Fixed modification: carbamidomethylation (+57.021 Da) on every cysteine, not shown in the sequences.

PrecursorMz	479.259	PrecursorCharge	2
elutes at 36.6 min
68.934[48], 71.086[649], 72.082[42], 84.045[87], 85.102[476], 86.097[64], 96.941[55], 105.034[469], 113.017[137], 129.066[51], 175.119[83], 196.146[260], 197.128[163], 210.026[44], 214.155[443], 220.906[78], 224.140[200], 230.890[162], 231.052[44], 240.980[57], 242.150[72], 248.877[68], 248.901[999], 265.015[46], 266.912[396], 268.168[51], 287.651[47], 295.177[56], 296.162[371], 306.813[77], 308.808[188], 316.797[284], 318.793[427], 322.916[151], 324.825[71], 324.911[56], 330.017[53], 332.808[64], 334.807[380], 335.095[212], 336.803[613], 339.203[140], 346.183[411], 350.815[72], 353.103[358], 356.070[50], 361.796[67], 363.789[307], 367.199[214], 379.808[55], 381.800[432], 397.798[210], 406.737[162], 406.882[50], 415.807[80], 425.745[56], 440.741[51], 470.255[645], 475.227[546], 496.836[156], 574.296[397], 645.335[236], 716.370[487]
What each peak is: 175.12 y1 | 346.18 y4 | 475.23 y5 | 574.30 y6 | 287.65 y6(2+) | 645.34 y7 | 716.37 y8 | 242.15 b2 | 224.14 b2-H2O | 295.18 b3-H2O | 296.16 b3-NH3 | 367.20 b4-NH3 | 214.16 a2 | 470.26 p-H2O(2+) | 72.08 immonium V | 84.05 immonium E-H2O | 86.10 immonium L/I
Proposed peptide: QLAAVEGGGR
Posterior probability: 99%
Explained intensity: 33% | Backbone bonds with an ion: 6 of 9 | From protein: Uncharacterized protein (Tc00.1047053506519.120, Q4DFE8) | Protein positions: 226-235

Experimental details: The study's record names Leishmania tarentolae and Trypanosoma cruzi strain CL Brener. Digested with trypsin. Run on Q Exactive.